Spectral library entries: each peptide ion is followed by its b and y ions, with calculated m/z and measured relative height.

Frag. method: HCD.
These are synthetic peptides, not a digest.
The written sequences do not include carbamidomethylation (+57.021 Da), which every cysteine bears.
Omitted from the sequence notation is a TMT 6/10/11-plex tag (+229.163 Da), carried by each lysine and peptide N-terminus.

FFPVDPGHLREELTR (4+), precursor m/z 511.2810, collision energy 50
175.119 (2700) y1
276.167 (300) y2
377.239 (9999) b1
389.251 (700) y3
402.222 (200) y6++
458.764 (400) y7++
518.293 (700) y4
524.307 (9599) b2
527.294 (300) y8++
555.804 (500) y9++
604.331 (1000) y10++
621.360 (200) b3
647.336 (800) y5
835.455 (300) b5
989.529 (100) b7

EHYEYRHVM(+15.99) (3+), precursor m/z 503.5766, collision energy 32
166.053 (6098) y1
248.639 (1700) b2++
265.122 (1200) y2
330.171 (900) b3++
359.213 (3000) b1
361.176 (1000) y5++
394.692 (1800) b4++
402.181 (800) y3
476.224 (1000) b5++
496.272 (9301) b2
507.229 (1200) y7++
554.275 (6401) b6++
558.282 (900) y4
622.804 (9999) b7++
659.335 (1100) b3
672.338 (1999) b8++
721.345 (2300) y5
788.378 (1800) b4
850.388 (2800) y6
1013.451 (900) y7
1107.542 (700) b6

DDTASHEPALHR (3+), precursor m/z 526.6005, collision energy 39
175.119 (2199) y1
297.180 (500) y5++
312.178 (600) y2
345.197 (300) b1
425.262 (600) y3
428.704 (1400) b6++
430.230 (200) y7++
460.224 (1600) b2
493.225 (1400) b7++
496.299 (800) y4
541.751 (200) b8++
561.272 (1400) b3
593.352 (9999) y5
632.309 (2500) b4
702.341 (900) b11++
719.341 (6498) b5
722.394 (1500) y6
856.400 (400) b6
859.453 (300) y7
985.442 (200) b7

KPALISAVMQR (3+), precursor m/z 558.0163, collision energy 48
175.119 (9901) y1
294.218 (3701) b1++
303.178 (1200) y2
342.744 (1600) b2++
378.263 (8398) b3++
434.218 (1500) y3
434.805 (9999) b4++
491.347 (4899) b5++
533.286 (1300) y4
534.863 (6498) b6++
570.381 (1999) b7++
587.428 (3200) b1
604.324 (1500) y5
684.481 (400) b2
691.356 (3798) y6
755.518 (600) b3
804.440 (1400) y7
868.602 (800) b4
917.524 (900) y8
988.561 (700) y9
1085.614 (3401) y10